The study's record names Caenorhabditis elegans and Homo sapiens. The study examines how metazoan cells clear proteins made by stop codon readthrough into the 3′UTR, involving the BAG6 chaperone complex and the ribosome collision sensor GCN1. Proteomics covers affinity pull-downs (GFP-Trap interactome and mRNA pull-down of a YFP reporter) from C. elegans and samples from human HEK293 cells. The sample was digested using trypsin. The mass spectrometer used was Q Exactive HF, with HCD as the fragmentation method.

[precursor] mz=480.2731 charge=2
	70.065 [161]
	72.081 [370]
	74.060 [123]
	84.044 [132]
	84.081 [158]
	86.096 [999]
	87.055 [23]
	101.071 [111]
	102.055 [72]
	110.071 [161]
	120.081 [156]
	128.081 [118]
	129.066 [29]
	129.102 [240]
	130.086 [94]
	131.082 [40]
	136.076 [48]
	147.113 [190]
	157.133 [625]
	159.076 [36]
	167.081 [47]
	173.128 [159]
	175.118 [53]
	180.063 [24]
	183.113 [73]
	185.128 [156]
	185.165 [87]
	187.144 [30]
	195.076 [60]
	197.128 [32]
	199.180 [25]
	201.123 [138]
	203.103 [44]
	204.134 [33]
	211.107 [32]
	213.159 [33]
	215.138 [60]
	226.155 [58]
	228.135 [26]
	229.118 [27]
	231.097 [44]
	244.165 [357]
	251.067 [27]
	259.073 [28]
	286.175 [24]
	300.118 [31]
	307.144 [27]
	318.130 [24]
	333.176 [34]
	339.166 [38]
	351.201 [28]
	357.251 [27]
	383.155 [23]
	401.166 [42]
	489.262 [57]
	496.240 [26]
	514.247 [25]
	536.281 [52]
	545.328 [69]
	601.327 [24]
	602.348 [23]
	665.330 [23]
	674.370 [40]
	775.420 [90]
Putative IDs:
  ALTESTLPK: near certain, 99%
Modified residues: none | Elemental formula: C42H74N10O15 | Monoisotopic mass: 958.5335 Da | Mass error: -1.9 ppm | Explained intensity: 62% | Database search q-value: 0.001 | Source protein: Double-stranded RNA-binding protein Staufen homolog 2 (STAU2, Q9NUL3) | Precursor neutral mass: 958.532 Da | Stretches of unproven order: A1-L2, S5-T6
Peak labels: 70.065 (P immonium); 74.060 (T immonium); 84.044 (E-H2O immonium); 84.081 (K-NH3 immonium); 86.096 (L/I immonium); 102.055 (E immonium); 129.102 (y1-H2O); 130.086 (y1-NH3); 147.113 (y1); 157.133 (a2); 185.128 (b2); 187.144 (int LT-CO); 197.128 (int LT-H2O); 203.103 (int TE-CO); 215.138 (int LT); 226.155 (y2-H2O); 231.097 (int TE); 244.165 (y2); 286.175 (b3); 300.118 (int TES-H2O); 318.130 (int TES); 357.251 (y3); 545.328 (y5); 674.370 (y6); 775.420 (y7)